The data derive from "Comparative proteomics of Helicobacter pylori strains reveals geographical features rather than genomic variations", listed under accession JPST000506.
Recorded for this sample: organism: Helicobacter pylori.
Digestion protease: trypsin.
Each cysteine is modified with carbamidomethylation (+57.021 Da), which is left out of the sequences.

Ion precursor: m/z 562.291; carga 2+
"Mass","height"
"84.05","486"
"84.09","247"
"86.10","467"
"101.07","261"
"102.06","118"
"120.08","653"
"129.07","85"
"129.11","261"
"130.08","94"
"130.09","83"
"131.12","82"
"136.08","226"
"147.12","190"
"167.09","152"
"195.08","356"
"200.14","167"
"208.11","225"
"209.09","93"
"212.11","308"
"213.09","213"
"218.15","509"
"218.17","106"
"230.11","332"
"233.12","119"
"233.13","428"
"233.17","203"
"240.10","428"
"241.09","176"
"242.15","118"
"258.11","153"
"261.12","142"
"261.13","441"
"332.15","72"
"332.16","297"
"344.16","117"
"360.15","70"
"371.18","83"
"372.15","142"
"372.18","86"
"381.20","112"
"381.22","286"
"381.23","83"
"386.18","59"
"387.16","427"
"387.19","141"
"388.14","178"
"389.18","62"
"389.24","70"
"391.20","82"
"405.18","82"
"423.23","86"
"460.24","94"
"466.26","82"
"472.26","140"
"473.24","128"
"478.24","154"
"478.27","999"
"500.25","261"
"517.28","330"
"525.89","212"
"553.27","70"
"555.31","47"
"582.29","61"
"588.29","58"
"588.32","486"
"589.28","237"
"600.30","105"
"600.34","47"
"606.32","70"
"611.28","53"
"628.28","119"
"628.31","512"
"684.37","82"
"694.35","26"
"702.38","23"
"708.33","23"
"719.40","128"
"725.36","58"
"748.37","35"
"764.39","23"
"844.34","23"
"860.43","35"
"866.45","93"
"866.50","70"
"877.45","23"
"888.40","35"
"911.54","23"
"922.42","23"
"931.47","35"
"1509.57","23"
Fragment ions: 147.12 y1, 218.15 y2, 381.22 y3, 478.27 y4, 606.32 y5, 719.40 y6, 258.11 b2, 405.18 b3, 130.08 y1-NH3, 702.38 y6-NH3, 240.10 b2-H2O, 387.16 b3-H2O, 388.14 b3-NH3, 500.25 b4-H2O, 628.31 b5-H2O, 725.36 b6-H2O, 230.11 a2, 389.18 internal QPY, 120.08 imm(F), 136.08 imm(Y)
Proposed sequence: QEFLQPYAK
How sure: confident
Theoretical neutral mass: 1122.5710 Da
Explained intensity: 37%
Bonds covered: 7 of 8